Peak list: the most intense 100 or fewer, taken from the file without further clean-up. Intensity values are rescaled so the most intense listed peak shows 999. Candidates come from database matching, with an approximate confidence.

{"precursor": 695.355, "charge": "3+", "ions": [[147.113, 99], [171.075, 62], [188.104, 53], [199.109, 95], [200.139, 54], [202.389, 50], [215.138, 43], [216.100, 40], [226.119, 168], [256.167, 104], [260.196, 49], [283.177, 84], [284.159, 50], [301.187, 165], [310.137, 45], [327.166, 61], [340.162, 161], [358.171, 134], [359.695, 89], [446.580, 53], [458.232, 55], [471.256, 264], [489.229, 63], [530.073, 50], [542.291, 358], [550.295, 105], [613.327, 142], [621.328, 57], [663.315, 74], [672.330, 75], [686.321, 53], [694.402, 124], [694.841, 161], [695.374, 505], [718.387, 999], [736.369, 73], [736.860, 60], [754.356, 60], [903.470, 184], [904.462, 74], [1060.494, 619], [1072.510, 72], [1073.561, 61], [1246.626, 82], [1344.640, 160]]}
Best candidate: [Carbamidomethyl]-VSNIAAPQTGGQGQPAGGAFAK
Confidence: possible, 40%
Alternative assignments: none in contention
Precursor neutral mass: 2083.043 Da
Peak identities: 147.113: y1; 200.139: y2-H2O; 226.119: b2-H2O; 256.167: int. IAA; 327.166: int. PQT; 340.162: b3-H2O; 358.171: b3; 359.695: y8^2+; 471.256: b4; 542.291: b5; 550.295: y6; 613.327: b6; 621.328: y7; 718.387: y8; 736.369: y16^2+; 903.470: y10; 1246.626: y14

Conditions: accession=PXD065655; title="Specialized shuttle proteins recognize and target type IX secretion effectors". Sample species: Flavobacterium johnsoniae. Sample conditions: strain: CJ1827 (streptomycin-resistant derivative of ATCC 17061); material: cell lysate; medium: Casitone Yeast Extract (CYE); extract: anti-GFP co-immunoprecipitation after DSSO cross-linking. The peptides result from digestion with trypsin. The measurements were made on Q Exactive Plus. Peaks come from MaxQuant's processed lists, in which most multiply charged fragments are given as 1+.